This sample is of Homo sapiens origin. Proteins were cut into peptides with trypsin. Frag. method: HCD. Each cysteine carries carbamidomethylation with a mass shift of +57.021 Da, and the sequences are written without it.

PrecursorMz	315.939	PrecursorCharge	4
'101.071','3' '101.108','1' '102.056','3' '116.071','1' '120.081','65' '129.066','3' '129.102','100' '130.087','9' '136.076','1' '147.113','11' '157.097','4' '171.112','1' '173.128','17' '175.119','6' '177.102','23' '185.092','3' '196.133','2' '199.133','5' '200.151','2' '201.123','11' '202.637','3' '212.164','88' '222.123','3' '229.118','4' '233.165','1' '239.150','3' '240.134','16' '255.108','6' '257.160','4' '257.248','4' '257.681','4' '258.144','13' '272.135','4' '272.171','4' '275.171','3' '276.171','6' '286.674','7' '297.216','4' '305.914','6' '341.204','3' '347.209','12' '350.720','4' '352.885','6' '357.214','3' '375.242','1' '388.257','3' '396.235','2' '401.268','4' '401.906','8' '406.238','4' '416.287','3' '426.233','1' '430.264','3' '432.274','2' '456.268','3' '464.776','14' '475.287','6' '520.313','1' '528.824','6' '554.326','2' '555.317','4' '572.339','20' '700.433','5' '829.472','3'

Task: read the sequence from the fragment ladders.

The precursor ion at m/z 315.939 carries charge 4+, so its neutral mass is 1259.727 Da.

Reading from the C-terminal end, the y series starts at water plus a proton (19.018):
y1 147.113: +128.095 = K
y2 275.171: +128.058 = Q
y3 388.257: +113.086 = L/I
y4 475.287: +87.030 = S
y5 572.339: +97.052 = P
y6 700.433: +128.094 = K
y7 829.472: +129.039 = E
MH+ exceeds the last y ion by 431.26, corresponding to unidentified residues

What the steps support is (431.26 Da)EKPSLQK; they leave the rest open. I and L are not distinguished.

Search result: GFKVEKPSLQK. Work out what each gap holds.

The gap of 431.26 is GFKV, calculated 431.253.
Total: 1259.724 Da calculated, 1259.727 Da from the precursor.

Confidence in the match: 99%
What each peak is: 101.071 imm(Q), 101.108 imm(K), 102.056 imm(E), 120.081 imm(F), 129.102 y1-H2O, 130.087 y1-NH3, 147.113 y1, 177.102 a2, 257.160 y2-H2O, 258.144 y2-NH3, 275.171 y2, 286.674 y5²⁺, 350.720 y6²⁺, 352.885 y9³⁺, 357.214 int KVE, 388.257 y3, 401.906 y10³⁺, 406.238 y7-H2O²⁺, 426.233 int PSLQ, 456.268 y8-NH3²⁺, 464.776 y8²⁺, 475.287 y4, 520.313 y9-NH3²⁺, 528.824 y9²⁺, 554.326 y5-H2O, 555.317 y5-NH3, 572.339 y5, 700.433 y6, 829.472 y7